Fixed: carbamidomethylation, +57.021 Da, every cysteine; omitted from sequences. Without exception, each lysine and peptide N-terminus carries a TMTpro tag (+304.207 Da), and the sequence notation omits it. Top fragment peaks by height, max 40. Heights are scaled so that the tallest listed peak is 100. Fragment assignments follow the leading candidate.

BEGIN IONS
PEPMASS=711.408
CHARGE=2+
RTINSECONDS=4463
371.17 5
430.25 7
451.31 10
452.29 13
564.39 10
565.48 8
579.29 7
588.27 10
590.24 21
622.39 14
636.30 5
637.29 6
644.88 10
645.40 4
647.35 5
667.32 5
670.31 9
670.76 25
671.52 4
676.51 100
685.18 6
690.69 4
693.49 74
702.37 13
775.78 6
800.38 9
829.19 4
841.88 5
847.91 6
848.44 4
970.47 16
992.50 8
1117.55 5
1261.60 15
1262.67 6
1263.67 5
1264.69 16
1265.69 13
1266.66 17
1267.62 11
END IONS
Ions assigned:
ion	m/z
y4	430.25
y8	800.38
y10 +GL	970.47
b1 +F	452.29
b3 +GL	622.39
b7	992.50
p-H2O++	702.37
What it could be:
  FGLSPGELAAR	90%
Mods: only the fixed ones; Intensity explained: 15%; Taxon: Streptomyces formicae; Precursor neutral mass: 1420.801 Da

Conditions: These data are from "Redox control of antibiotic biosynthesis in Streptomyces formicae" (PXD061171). Sample: Streptomyces formicae. Recorded for this sample: material: whole-cell biomass; medium: SFM agar; time: 5 days growth. The proteins underwent trypsin digestion. Spectra were recorded on Orbitrap Eclipse using CID fragmentation. The fragment scans are low resolution (about ±0.5 m/z).